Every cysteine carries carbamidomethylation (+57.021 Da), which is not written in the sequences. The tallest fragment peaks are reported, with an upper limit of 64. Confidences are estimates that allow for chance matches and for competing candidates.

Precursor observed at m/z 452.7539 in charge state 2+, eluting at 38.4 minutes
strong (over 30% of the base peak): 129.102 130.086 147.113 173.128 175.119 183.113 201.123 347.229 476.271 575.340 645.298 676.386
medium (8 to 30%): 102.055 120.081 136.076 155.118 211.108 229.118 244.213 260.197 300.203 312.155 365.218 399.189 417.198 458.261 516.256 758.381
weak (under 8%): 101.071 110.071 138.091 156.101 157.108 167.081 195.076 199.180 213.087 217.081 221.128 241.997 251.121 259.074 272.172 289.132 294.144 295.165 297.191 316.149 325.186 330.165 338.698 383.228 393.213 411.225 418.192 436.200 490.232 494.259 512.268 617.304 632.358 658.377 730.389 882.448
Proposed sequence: EVTVESIK
P(correct): 0.99
Modified residues: none | Chemical formula: C39H69N9O15 | Theoretical neutral mass: 903.4913 Da | Mass error: +2.1 ppm | Share of listed intensity explained: 57% | Cleavages seen: 6 of 7 | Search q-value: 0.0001
Annotation: 102.055 a1 | 129.102 y1-H2O | 130.086 y1-NH3 | 147.113 y1 | 201.123 a2 | 211.108 b2-H2O | 217.081 int(ES) | 229.118 b2 | 260.197 y2 | 312.155 b3-H2O | 316.149 int(VES) | 330.165 b3 | 338.698 y6 2+ | 347.229 y3 | 411.225 b4-H2O | 417.198 int(TVES) | 458.261 y4-H2O | 476.271 y4 | 575.340 y5 | 658.377 y6-H2O | 676.386 y6

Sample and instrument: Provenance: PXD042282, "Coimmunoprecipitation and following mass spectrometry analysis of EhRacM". The sample comes from Entamoeba histolytica HM-1:IMSS. Experimental condition: strain: HM-1:IMSS; material: trophozoites; genotype: empty vector (pEhEx-HA mock); treatment: DSP crosslinking; medium: BIS medium; extract: anti-HA co-immunoprecipitation eluate. Digest: trypsin. Mass spectrometer used: Orbitrap Fusion Lumos.